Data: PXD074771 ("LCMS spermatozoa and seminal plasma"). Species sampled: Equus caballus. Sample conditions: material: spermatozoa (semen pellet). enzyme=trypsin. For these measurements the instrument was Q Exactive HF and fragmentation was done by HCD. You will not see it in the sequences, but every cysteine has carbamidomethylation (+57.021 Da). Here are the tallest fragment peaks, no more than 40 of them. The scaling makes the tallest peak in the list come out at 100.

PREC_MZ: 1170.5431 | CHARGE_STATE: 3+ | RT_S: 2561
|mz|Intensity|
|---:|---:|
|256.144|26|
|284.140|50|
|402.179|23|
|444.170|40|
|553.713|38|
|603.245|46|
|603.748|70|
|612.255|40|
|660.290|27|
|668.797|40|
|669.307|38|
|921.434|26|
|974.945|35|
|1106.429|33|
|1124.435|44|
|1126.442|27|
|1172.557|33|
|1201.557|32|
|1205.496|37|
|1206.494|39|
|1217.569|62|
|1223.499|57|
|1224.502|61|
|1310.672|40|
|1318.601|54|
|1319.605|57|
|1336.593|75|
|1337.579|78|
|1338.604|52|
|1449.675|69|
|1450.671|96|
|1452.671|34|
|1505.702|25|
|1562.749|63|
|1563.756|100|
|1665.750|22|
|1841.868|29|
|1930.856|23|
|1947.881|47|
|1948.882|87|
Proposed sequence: TYHTCTTDGSVLLIPWCSVTPDYDLHGAW(+15.99)K
P(correct): 20%
Other contenders: TYHTCTTDGSVLLIPWCSVTPDYDLH(+15.99)GAWK (confidence 10%); something else (confidence 70%)
Observed mass: 3508.607 Da
Annotated peaks under the best match: y10+ = 1217.569, y11+ = 1318.601, y16+ = 1947.881, b3+ = 402.179, b10+ = 1124.435, b11+ = 1223.499, b11++ = 612.255, b12+ = 1336.593, b12++ = 668.797, b13+ = 1449.675, b14+ = 1562.749, y16-NH3+ = 1930.856, b10-H2O+ = 1106.429, b10-H2O++ = 553.713, b11-H2O+ = 1205.496, b11-H2O++ = 603.245, internal-PWC = 444.170, b11-H2O+ iso1 = 1206.494, b11+ iso1 = 1224.502, y11+ iso1 = 1319.605, b13+ iso1 = 1450.671, b14+ iso1 = 1563.756, y16+ iso1 = 1948.882